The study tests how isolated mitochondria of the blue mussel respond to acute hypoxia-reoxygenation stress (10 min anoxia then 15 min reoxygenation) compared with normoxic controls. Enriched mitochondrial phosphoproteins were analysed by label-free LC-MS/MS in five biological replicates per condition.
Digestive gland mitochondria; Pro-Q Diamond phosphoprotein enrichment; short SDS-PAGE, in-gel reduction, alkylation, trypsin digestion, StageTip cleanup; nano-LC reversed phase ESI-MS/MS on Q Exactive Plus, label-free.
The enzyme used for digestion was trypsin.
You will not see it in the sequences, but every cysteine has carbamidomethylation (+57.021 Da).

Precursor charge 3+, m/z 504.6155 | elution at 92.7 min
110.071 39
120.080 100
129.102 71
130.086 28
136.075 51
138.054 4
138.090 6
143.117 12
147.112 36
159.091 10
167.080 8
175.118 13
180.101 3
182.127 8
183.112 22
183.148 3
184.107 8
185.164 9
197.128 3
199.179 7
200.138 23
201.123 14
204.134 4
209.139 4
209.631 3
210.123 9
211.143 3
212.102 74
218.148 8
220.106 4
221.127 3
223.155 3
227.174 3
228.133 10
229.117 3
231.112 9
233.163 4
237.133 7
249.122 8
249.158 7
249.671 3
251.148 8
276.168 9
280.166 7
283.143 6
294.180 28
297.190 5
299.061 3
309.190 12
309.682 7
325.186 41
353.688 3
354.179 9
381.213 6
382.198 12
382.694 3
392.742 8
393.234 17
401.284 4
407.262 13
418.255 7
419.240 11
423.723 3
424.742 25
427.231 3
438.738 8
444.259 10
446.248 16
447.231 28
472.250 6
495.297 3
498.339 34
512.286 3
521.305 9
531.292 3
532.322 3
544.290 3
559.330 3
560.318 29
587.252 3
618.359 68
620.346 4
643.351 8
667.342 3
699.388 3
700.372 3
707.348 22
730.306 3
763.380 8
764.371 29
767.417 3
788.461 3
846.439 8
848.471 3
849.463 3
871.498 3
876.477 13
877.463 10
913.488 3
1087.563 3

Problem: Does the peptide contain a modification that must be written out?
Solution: Yes. To be listed: oxidation on M6.

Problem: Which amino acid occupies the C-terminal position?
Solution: Residue: lysine (K).

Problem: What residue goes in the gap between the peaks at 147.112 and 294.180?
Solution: Observed 147.068, residue mass 147.068, matched to phenylalanine (F).

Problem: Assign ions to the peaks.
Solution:
147.112 y1
294.180 y2
407.262 y3
204.134 y3^2
521.305 y4
618.359 y5
309.682 y5^2
788.461 y7
228.133 b2
129.102 y1-H2O
130.086 y1-NH3
276.168 y2-H2O
871.498 y8-CH4SO
210.123 b2-H2O
309.190 b3-H2O
446.248 b4-H2O
447.231 b4-NH3
559.330 b5-H2O
560.318 b5-NH3
280.166 b5-H2O^2
707.348 b6-NH3
353.688 b6-H2O^2
354.179 b6-NH3^2
763.380 b7-H2O
764.371 b7-NH3
382.198 b7-H2O^2
876.477 b8-H2O
438.738 b8-H2O^2
1087.563 b10-H2O
544.290 b10-H2O^2
200.138 a2
183.148 int(IP-CO)
184.107 int(PN-CO)
209.139 int(VH-CO)
211.143 int(IP)
212.102 int(PN)
223.155 int(HL-CO)
237.133 int(VH)
251.148 int(HL)
325.186 int(IPN)
472.250 int(PNIF)
110.071 imm(H)
120.080 imm(F)

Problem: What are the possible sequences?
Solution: QVVHLM[Oxidation]GIPNIFK
Reliability: very strong

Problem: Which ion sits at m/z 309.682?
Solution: m/z: 309.682 | Ion: y5^2 | Description: the last 5 residues (PNIFK), charge 2+

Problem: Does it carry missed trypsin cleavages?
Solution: No, none.